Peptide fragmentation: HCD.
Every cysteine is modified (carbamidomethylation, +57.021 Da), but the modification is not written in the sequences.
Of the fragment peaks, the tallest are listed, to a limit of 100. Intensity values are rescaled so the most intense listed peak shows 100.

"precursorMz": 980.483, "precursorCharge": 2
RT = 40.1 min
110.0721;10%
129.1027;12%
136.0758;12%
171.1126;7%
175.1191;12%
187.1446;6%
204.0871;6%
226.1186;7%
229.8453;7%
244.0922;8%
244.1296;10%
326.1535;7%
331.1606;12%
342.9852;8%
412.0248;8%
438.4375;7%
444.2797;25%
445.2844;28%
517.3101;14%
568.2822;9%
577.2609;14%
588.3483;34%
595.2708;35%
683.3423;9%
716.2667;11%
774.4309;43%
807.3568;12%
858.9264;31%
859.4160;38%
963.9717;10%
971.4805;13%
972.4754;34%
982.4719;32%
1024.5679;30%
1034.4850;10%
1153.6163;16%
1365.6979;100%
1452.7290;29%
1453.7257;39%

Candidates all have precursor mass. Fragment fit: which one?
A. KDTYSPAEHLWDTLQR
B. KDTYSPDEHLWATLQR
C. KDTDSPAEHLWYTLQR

The answer is B.

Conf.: 0.99
Identified fragments: 175.1191 = y1, 517.3101 = y4, 588.3483 = y5, 774.4309 = y6, 1024.5679 = y8, 1153.6163 = y9, 1365.6979 = y11, 683.3423 = y11²⁺, 1452.7290 = y12, 858.9264 = y14²⁺, 244.1296 = b2, 595.2708 = b5, 807.3568 = b7, 226.1186 = b2-H2O, 577.2609 = b5-H2O, 971.4805 = p-H2O²⁺, 110.0721 = imm(H), 136.0758 = imm(Y), 1453.7257 = y12 iso1